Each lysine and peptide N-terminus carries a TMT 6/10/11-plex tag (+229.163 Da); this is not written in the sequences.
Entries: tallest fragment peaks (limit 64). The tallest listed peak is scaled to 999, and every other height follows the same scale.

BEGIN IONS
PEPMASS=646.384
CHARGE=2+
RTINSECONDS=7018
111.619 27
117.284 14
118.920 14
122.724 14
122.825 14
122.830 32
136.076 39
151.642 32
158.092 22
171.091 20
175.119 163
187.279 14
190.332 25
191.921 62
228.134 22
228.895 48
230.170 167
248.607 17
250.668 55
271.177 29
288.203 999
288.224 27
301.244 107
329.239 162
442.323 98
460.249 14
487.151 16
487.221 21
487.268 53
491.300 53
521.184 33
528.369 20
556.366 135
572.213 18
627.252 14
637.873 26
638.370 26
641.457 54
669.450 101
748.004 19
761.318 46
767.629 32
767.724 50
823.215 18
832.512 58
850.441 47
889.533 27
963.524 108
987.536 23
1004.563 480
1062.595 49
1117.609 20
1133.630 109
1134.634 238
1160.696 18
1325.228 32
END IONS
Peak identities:
imm Y 136.076
y_1-17 158.092
y_1 175.119
LN internal 228.134
intact tag 230.170
y_2-17 271.177
y_2 288.203
a_1 301.244
b_1 329.239
b_2 442.323
y_4 460.249
a_3 528.369
b_3 556.366
precursor-17^2+ 637.873
precursor-17^2+ isotope 638.370
a_4 641.457
b_4 669.450
b_5 832.512
y_7 850.441
b_6 889.533
y_8 963.524
b_7-17 987.536
b_7 1004.563
Peptide call: VLNIYGDLR
Estimated probability: 99%
Modified residues: only the fixed ones; Molecular formula: C56[13C]4H99N14[15N]O16; Monoisotopic mass: 1290.7499 Da; Cleavages seen: 8 of 8; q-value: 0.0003

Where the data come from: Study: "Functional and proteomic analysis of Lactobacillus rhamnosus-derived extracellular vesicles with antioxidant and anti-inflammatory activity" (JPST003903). Sample origin: Lacticaseibacillus rhamnosus. Recorded for this sample: strain: BS-Pro-8 (KCTC 15876BP); material: bacterial vesicles (extracellular vesicles and cell-derived vesicles, pooled); method: TMT 6-plex, nano-LC C18, Orbitrap Exploris 480; tmt channels: extracellular vesicles and cell-derived vesicles. Proteins were proteolysed with trypsin. The fragments were produced by HCD.